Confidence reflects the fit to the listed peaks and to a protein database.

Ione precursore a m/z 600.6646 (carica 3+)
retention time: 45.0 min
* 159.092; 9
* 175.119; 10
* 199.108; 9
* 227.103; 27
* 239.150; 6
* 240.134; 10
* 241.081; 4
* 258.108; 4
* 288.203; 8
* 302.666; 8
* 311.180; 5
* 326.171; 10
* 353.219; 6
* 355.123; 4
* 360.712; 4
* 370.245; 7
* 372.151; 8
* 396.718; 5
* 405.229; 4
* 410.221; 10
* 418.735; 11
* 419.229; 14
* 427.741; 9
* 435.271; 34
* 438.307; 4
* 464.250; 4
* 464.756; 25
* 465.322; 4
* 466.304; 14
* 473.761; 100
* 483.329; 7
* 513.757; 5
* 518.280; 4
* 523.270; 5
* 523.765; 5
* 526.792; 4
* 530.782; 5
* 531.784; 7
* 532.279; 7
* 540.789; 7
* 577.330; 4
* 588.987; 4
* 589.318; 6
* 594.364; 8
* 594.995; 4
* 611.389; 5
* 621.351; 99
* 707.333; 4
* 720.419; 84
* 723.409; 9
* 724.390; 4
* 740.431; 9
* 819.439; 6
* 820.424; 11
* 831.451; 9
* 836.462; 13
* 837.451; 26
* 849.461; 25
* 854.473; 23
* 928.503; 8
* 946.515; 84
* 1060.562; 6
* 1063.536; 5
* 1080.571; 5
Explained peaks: 175.119 y1, 288.203 y2, 435.271 y3, 621.351 y4, 311.180 y4²⁺, 720.419 y5, 360.712 y5²⁺, 849.461 y6, 946.515 y7, 473.761 y7²⁺, 1060.562 y8, 530.782 y8²⁺, 836.462 y13²⁺, 370.245 b3, 483.329 b4, 611.389 b5, 740.431 b6, 854.473 b7, 427.741 b7²⁺, 1080.571 b9, 540.789 b9²⁺, 302.666 y4-NH3²⁺, 831.451 y6-H2O, 928.503 y7-H2O, 464.756 y7-H2O²⁺, 239.150 b2-H2O, 240.134 b2-NH3, 353.219 b3-NH3, 465.322 b4-H2O, 466.304 b4-NH3, 594.364 b5-NH3, 723.409 b6-NH3, 837.451 b7-NH3, 418.735 b7-H2O²⁺, 419.229 b7-NH3²⁺, 1063.536 b9-NH3, 531.784 b9-H2O²⁺, 532.279 b9-NH3²⁺, 594.995 prec-NH3³⁺, 199.108 internal-PE-CO, 227.103 internal-PE, 258.108 internal-QE, 326.171 internal-PEV, 372.151 internal-QEN, 159.092 Imm-W
Best candidate: QKLIQENPEVWFIR
Reliability: very strong
Modified residues: none | Elemental formula: C84H130N22O22 | Theoretical neutral mass: 1798.9730 Da | Share of listed intensity explained: 89% | Bonds covered: 12 of 13

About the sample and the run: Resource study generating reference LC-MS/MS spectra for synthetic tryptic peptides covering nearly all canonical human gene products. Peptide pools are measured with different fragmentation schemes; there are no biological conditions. Which fragmentation method? HCD. These are synthetic peptides, not a digest.